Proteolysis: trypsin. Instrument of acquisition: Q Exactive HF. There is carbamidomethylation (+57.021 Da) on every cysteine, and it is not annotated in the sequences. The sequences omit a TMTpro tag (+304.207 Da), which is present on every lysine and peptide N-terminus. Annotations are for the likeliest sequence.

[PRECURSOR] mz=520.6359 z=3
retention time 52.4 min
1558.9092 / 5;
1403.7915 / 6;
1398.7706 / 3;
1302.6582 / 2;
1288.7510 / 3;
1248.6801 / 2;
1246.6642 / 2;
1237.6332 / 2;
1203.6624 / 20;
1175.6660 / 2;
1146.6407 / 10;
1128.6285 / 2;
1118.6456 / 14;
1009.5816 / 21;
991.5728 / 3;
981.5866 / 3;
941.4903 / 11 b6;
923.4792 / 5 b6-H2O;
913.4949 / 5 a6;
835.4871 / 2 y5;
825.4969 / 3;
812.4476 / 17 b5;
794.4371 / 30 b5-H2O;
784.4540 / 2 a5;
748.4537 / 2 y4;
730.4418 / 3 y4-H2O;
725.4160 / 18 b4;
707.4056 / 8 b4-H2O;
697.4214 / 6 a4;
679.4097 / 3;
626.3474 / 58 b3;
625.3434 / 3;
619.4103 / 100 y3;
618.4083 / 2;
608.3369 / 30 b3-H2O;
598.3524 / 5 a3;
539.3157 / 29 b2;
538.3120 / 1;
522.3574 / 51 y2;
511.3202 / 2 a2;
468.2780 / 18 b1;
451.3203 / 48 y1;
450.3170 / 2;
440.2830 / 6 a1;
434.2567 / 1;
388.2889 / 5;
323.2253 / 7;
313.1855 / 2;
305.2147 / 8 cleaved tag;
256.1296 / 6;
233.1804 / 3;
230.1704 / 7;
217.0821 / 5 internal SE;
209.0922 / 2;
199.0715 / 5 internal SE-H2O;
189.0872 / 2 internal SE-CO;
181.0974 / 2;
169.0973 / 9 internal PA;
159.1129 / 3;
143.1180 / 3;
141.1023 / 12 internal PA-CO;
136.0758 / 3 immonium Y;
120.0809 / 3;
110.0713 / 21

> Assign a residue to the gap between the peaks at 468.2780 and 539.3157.
The gap comes to 71.0377. The residue that fits is alanine (A), residue mass 71.0371.

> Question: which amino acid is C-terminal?
K, that is, lysine.

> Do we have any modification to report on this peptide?
No, none to report.

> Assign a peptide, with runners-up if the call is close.
YASVSEPAK - secure

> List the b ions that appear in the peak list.
b1, b2, b3, b4, b5 and b6.

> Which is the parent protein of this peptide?
Phospholipase A-2-activating protein (Plaa, P54319), residues 775 to 783.

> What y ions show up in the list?
y1, y2, y3, y4 and y5.

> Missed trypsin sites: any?
Missed sites: 0.